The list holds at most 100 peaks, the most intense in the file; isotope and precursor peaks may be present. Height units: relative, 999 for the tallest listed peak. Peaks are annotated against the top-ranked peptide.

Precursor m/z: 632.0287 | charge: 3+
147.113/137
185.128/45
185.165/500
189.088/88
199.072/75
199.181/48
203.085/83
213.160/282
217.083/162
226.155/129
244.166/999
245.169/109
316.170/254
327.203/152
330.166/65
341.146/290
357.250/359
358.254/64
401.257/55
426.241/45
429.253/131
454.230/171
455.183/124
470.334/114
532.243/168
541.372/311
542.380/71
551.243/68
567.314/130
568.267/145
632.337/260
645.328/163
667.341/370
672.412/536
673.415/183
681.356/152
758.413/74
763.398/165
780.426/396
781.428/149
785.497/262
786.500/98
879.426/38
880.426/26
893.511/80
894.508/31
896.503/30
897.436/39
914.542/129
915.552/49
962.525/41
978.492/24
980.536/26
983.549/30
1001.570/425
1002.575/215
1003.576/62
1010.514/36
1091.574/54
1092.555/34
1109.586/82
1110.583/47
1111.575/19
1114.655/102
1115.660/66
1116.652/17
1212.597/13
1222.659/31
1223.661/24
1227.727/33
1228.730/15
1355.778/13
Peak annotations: 147.11 y_1, 244.17 y_2, 357.25 y_3, 470.33 y_4, 541.37 y_5, 672.41 y_6, 785.50 y_7, 914.54 y_8, 1001.57 y_9, 1114.66 y_10, 213.16 b_2, 327.20 b_3, 667.34 b_6, 780.43 b_7, 893.51 b_8, 980.54 b_9, 1109.59 b_10, 1222.66 b_11, 226.16 y_2-H2O, 763.40 b_7-NH3, 962.53 b_9-H2O, 1091.57 b_10-H2O, 1092.56 b_10-NH3, 185.17 a_2, 185.13 AI internal, 189.09 SE-CO internal, 199.07 SE-H2O internal, 203.09 MA internal, 217.08 SE internal, 316.17 IMA internal, 330.17 LSE internal, 341.15 PDQ internal, 429.25 IMAI internal, 454.23 PDQL internal, 567.31 PDQLL internal, 245.17 y_2 M+1, 358.25 y_3 M+1, 542.38 y_5 M+1, 673.42 y_6 M+1, 781.43 b_7 M+1, 786.50 y_7 M+1, 894.51 b_8 M+1, 915.55 y_8 M+1, 1002.58 y_9 M+1, 1003.58 y_9 M+2, 1110.58 b_10 M+1, 1115.66 y_10 M+1, 1223.66 b_11 M+1
Possible peptides:
1. LVNPDQLLSEIMAILPK, probability 99%
Formula: C86H148N20O25S
Monoisotopic mass: 1893.0645 Da
Share of listed intensity explained: 84%
From protein: Maternal embryonic leucine zipper kinase (Melk, Q61846)
Location: 560-576
Taxon: Mus musculus
Measured neutral mass: 1893.064 Da
Order taken from the database: L1-V2, P4-Q6

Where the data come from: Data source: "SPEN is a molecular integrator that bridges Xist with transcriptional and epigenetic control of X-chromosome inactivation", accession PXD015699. The biological source of the sample is Mus musculus. Digest: trypsin. Fragmentation by HCD; spectra measured on Q Exactive HF-X.